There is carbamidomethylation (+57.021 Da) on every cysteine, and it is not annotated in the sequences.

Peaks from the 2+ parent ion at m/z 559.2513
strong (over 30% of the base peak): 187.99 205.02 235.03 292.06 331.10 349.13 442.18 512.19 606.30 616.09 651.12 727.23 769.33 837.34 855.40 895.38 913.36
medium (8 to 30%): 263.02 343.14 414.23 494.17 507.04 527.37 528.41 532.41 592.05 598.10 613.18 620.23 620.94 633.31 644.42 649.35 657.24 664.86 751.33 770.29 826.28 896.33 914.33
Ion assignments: 205.02 (y1 +W) | 292.06 (y2 +S) | 349.13 (y3 +G) | 512.19 (y4 +Y) | 613.18 (y5 +T) | 727.23 (y6 +N) | 855.40 (y7 +K) | 263.02 (b2 +DF) | 606.30 (b5 +KNT) | 769.33 (b6 +Y) | 826.28 (b7 +G) | 913.36 (b8 +S) | 494.17 (y4-H2O) | 751.33 (b6-H2O) | 895.38 (b8-H2O) | 235.03 (a2) | 770.29 (b6 isotope) | 914.33 (b8 isotope)
Best hit: DFKNTYGSW
Est. probability: 0.99
Competing matches: none
Modified residues: none; Monoisotopic mass: 1116.4876 Da; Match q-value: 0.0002; Observed mass: 1116.488 Da; Order taken from the database: D1-F2

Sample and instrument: Sample organism: Schizosaccharomyces pombe OY26. Protease: Asp-N. Acquisition details: instrument LTQ Orbitrap Elite, fragmentation CID. MS2 resolution: low (0.5 m/z tolerance).